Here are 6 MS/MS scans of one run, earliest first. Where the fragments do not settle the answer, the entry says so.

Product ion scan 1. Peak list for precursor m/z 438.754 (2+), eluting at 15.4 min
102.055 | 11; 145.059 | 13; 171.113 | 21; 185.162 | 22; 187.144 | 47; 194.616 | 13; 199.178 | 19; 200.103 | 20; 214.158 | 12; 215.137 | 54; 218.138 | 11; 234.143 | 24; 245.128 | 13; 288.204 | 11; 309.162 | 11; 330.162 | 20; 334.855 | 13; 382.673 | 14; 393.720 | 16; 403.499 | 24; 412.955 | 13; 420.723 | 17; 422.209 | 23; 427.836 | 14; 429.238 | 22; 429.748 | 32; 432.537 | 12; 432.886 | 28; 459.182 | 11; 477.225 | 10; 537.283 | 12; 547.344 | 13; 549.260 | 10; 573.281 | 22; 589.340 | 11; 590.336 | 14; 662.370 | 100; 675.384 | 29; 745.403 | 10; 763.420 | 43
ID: LTDTLVSK
Match probability: 95%
PTMs: none | Chemical formula: C38H69N9O14 | Intensity explained: 41% | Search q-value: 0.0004 | Source protein: Kinectin (KTN1, Q86UP2) | Observed mass: 875.493 Da | Order not shown by the fragments: T4-V6, S7-K8
What each peak is: 234.143 y2+ +SK, 547.344 y5+ +TLV, 662.370 y6+ +D, 763.420 y7+ +T, 215.137 b2+ +LT, 330.162 b3+ +D, 745.403 y7-H2O+, 187.144 a2+, 429.748 parent-H2O++

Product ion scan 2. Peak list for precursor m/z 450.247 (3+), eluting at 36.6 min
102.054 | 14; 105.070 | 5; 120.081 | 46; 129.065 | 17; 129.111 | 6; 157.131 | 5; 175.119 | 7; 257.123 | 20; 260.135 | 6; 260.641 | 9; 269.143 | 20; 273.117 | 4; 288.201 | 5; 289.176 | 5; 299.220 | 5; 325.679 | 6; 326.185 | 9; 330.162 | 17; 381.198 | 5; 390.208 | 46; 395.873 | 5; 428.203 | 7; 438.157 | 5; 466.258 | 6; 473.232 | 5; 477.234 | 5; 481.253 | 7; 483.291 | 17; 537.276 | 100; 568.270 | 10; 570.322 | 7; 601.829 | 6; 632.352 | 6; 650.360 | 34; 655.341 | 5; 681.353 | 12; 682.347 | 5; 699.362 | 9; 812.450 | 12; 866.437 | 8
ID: AGQLLSELFTNR
Match probability: 70%
Also possible: AGQLISELFTNR (prob. 30%)
Observed mass: 1347.719 Da
What each peak is for the leading candidate: 175.119 y1+ +R, 390.208 y3+ +TN, 537.276 y4+ +F, 269.143 y4++, 650.360 y5+ +L, 866.437 y7+ +SE, 129.065 b2+ +AG, 257.123 b3+ +Q, 483.291 b5+ +LL, 570.322 b6+ +S, 699.362 b7+ +E, 812.450 b8+ +L, 260.135 y4-H2O++, 632.352 y5-H2O+, 381.198 y6-H2O++, 481.253 y8-H2O++, 601.829 y10-H2O++, 681.353 b7-H2O+, 330.162 int LSE, 477.234 int SELF, 102.054 Imm-E, 120.081 Imm-F

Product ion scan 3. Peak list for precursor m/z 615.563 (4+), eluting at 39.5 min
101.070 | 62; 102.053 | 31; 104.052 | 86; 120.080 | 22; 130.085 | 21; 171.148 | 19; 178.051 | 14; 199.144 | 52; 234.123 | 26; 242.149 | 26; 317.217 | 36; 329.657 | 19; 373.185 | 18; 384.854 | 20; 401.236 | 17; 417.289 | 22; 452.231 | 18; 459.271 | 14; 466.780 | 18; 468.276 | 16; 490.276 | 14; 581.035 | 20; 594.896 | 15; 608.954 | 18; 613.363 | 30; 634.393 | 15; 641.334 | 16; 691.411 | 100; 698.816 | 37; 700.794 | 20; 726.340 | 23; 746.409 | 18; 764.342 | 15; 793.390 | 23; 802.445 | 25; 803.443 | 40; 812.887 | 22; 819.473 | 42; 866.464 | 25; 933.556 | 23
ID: VVGIHMQGLGC(cam)DEMLQGFAVAVK
Match probability: 90%
PTMs: carbamidomethylation on C11 | Chemical formula: C107H175N29O31S3 | Intensity explained: 55% | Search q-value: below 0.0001 | Source protein: Glutathione reductase, mitochondrial (GSR, P00390) | Observed mass: 2458.223 Da | Order not shown by the fragments: G3-E13, F18-V20, A21-K23
What each peak is: 317.217 y3+ +AVK, 634.393 y6+ +FAV, 691.411 y7+ +G, 819.473 y8+ +Q, 466.780 y9++ +L, 199.144 b2+ +VV, 698.816 b13++, 764.342 b14++ +M, 130.085 y1-NH3+, 802.445 y8-NH3+, 171.148 a2+, 242.149 int LQ, 101.070 Imm-Q, 102.053 Imm-E, 104.052 Imm-M, 120.080 Imm-F

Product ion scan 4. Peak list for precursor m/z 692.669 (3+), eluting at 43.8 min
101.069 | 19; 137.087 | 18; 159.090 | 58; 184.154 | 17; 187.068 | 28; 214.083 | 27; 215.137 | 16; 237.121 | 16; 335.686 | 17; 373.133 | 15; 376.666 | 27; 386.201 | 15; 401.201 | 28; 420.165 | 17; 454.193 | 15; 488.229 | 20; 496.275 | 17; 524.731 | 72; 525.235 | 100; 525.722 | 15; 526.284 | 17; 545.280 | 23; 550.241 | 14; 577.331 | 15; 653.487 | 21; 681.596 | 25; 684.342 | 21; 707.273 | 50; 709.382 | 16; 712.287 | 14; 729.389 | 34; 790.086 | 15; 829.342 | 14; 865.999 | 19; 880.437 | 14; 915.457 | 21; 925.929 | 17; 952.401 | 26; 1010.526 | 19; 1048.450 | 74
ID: GEITLSQWIPLMEENC(cam)R
Match probability: 90%
PTMs: carbamidomethylation on C16 | Chemical formula: C89H142N24O29S2 | Intensity explained: 41% | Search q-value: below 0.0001 | Source protein: Bifunctional epoxide hydrolase 2 (EPHX2, P34913) | Observed mass: 2074.985 Da | Order not shown by the fragments: G1-E2, I3-T4, L5-Q7, P10-M12, E13-R17
What each peak is: 707.273 y5+, 1048.450 y8+ +PLM, 524.731 y8++, 187.068 b2+ +GE, 401.201 b4+ +IT, 729.389 b7+ +LSQ, 915.457 b8+ +W, 496.275 b5-H2O+, 1010.526 b9-H2O+, 373.133 int EEN, 159.090 Imm-W

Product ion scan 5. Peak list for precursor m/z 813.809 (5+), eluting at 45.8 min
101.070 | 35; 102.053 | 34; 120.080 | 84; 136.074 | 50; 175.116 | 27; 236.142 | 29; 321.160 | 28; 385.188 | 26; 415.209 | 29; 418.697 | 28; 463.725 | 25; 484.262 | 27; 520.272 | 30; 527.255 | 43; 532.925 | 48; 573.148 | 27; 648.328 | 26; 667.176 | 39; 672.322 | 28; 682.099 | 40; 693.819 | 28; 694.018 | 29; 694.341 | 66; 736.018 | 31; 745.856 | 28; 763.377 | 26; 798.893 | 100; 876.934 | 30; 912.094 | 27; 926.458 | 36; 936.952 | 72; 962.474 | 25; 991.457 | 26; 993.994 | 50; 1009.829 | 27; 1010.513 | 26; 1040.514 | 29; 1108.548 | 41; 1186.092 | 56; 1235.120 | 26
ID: AFITHGGANGIYEAIYHGIPMVGVPLFADQPDNIAHMK
Match probability: 60%
Observed mass: 4064.009 Da
What each peak is: 415.209 y3+ +HMK, 527.255 y9++, 693.819 y12++ +FAD, 798.893 y14++ +PL, 532.925 y14+++, 876.934 y16++ +GV, 1040.514 y19++ +PMV, 694.018 y19+++, 926.458 b10+, 463.725 b10++, 520.272 b11++ +I, 936.952 b18++, 1235.120 b24++, 385.188 int PMVG, 101.070 Imm-Q, 102.053 Imm-E, 120.080 Imm-F, 136.074 Imm-Y

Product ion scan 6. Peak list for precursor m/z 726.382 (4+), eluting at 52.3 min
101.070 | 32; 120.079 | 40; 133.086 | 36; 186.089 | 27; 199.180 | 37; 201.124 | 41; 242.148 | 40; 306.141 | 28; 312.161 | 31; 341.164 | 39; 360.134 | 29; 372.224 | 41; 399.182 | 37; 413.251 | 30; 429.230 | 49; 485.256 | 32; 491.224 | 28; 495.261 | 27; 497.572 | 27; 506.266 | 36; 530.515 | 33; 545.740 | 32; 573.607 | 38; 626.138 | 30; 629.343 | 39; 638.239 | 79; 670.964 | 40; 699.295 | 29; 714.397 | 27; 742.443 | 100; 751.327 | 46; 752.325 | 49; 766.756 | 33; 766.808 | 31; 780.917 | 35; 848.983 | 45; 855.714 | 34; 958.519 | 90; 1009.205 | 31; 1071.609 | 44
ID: FMC(cam)AQLPNQVLESISIIDTPGILSGAK
Match probability: 60%
Observed mass: 2901.499 Da
What each peak is: 742.443 y8+, 958.519 y10+ +DT, 1071.609 y11+ +I, 638.239 b5+, 751.327 b6+ +L, 201.124 y2-NH3+, 413.251 y9-H2O++, 848.983 y17-NH3++, 360.134 int C(cam)AQ, 429.230 int VLES, 101.070 Imm-Q, 120.079 Imm-F

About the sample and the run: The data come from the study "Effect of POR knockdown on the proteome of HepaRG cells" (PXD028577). The material is from Homo sapiens. Proteomic effects of CRISPR/Cas9-mediated POR knockdown in the human hepatic cell line HepaRG were studied. Two independent POR knockdown lines were compared with a vector control line using label-free LC-MS/MS, with three biological replicates each. Sample details: strain: HepaRG; material: differentiated HepaRG cells; genotype: vector control. The digest was prepared with trypsin. Instrument of acquisition: 6550 iFunnel Q-TOF LC/MS.